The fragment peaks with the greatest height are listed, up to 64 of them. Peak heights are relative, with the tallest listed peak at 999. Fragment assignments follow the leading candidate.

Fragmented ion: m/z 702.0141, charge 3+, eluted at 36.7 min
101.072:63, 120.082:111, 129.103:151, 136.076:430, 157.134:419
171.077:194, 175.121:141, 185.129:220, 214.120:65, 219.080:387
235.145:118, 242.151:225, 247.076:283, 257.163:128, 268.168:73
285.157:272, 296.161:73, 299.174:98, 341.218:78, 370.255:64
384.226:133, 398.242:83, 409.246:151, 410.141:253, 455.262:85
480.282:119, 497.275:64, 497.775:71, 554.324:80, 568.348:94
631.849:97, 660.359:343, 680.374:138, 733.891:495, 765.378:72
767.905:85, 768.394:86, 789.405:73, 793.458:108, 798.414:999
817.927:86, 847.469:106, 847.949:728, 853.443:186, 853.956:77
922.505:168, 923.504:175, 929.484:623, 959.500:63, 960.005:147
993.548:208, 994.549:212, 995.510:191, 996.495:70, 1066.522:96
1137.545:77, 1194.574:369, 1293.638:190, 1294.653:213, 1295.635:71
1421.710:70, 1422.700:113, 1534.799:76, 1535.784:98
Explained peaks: 175.12 y(1) | 847.47 y(7) | 631.85 y(11)(2+) | 660.36 y(12)(2+) | 733.89 y(13)(2+) | 798.41 y(14)(2+) | 847.95 y(15)(2+) | 929.48 y(16)(2+) | 247.08 b(2) | 410.14 b(3) | 257.16 y(2)-NH3 | 789.41 y(14)-H2O(2+) | 219.08 a(2) | 120.08 imm F | 136.08 imm Y
Ranked matches: {"DMYVEFGGTRTPSFELVR": "90%"}
Modified residues: none
Molecular formula: C94H142N24O29S
Monoisotopic mass: 2103.0095 Da
Precursor mass error: +5.2 ppm
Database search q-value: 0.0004
Neutral mass: 2103.020 Da
Order taken from the database: D1-M2, G8-T11, P12-V17
Likely co-fragmented peptide: LAGGVAVIQVGAATETEMKEK [z=3] - 185.13 b(2) | 242.15 b(3) | 299.17 b(4) | 398.24 b(5) | 568.35 b(7) | 1137.55 y(10) | 1194.57 y(11) | 1293.64 y(12)

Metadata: The specimen is from Desulfofundulus sp. TPOSR. Recorded for this sample: strain: TPOSR (DSM 110707); genome: GCF_011393055.1; material: cells; treatment: lactate (20 mM) as electron donor; time: mid-exponential phase. Digestion protease: trypsin. The instrument in this experiment was Orbitrap Exploris 480; ions were fragmented by HCD.